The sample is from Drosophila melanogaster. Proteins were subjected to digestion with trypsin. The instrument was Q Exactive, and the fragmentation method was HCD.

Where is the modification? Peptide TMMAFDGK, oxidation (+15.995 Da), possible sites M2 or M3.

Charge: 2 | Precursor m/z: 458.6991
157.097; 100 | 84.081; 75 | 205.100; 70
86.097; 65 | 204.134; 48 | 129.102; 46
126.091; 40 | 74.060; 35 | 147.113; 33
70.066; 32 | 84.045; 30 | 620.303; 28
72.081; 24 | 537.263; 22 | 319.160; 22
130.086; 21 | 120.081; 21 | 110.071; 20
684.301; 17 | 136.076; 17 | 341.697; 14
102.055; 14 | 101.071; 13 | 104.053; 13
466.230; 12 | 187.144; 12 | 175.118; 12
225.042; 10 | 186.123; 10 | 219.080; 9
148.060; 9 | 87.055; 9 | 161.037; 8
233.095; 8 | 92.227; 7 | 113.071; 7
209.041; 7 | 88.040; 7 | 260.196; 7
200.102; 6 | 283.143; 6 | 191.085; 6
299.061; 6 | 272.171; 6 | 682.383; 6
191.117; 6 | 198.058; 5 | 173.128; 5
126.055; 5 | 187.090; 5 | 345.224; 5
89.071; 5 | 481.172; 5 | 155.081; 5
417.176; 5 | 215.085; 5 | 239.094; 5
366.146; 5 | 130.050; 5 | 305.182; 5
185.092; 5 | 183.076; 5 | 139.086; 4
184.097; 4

The modification is located at M3, i.e. TMM[+15.9949]AFDGK. M3, not M2, is consistent with b2 at 233.095 and y6 at 684.301.

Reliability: 0.99
Identified fragments:
74.060	a1
84.081	immonium K-NH3
88.040	immonium D
104.053	immonium M
120.081	immonium F
129.102	y1-H2O
130.086	y1-NH3
147.113	y1
186.123	y2-H2O
204.134	y2
205.100	a2
215.085	b2-H2O
233.095	b2
319.160	y3
366.146	internal M[+15.9949]AF
466.230	y4
481.172	internal M[+15.9949]AFD
537.263	y5
620.303	y6-CH4SO
684.301	y6